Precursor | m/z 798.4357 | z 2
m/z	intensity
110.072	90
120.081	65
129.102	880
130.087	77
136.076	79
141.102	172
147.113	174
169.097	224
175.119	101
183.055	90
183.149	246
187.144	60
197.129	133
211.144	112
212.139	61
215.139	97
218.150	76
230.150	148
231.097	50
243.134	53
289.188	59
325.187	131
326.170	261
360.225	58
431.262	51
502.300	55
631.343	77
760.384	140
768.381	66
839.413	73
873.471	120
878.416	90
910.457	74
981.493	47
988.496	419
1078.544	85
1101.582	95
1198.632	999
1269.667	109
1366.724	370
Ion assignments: 147.113 -> y1 +K, 218.150 -> y2 +A, 289.188 -> y3 +A, 360.225 -> y4 +A, 431.262 -> y5 +A, 502.300 -> y6 +A, 631.343 -> y7 +E, 760.384 -> y8 +E, 873.471 -> y9 +L, 988.496 -> y10 +D, 1101.582 -> y11 +I, 1198.632 -> y12 +P, 1269.667 -> y13 +A, 1366.724 -> y14 +P, 230.150 -> b2 +TK, 129.102 -> y1-H2O, 130.087 -> y1-NH3, 212.139 -> b2-H2O, 141.102 -> internal PA-CO, 169.097 -> internal PA, 183.149 -> internal PI-CO, 211.144 -> internal PI, 215.139 -> internal LE-CO, 243.134 -> internal LE, 326.170 -> internal PID
Interpretation: TKPAPIDLEEAAAAAK (prob. 99%)
Mods: none
Elemental formula: C70H118N18O24
Share of listed intensity explained: 81%
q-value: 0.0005
Precursor neutral mass: 1594.857 Da
Stretches of unproven order: T1-K2

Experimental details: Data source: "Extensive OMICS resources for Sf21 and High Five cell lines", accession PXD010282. Species in the dataset: Spodoptera frugiperda and Trichoplusia ni. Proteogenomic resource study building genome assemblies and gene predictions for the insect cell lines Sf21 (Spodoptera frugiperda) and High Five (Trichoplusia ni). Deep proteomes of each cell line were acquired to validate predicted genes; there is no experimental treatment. Sample conditions: strain: Sf21; material: cells; extract: tryptic peptides, high pH reversed-phase prefractionated; method: MaxQuant Andromeda peak list, HCD FTMS. Enzyme: trypsin. Fragments with a clear isotope pattern were recalculated as singly charged ions.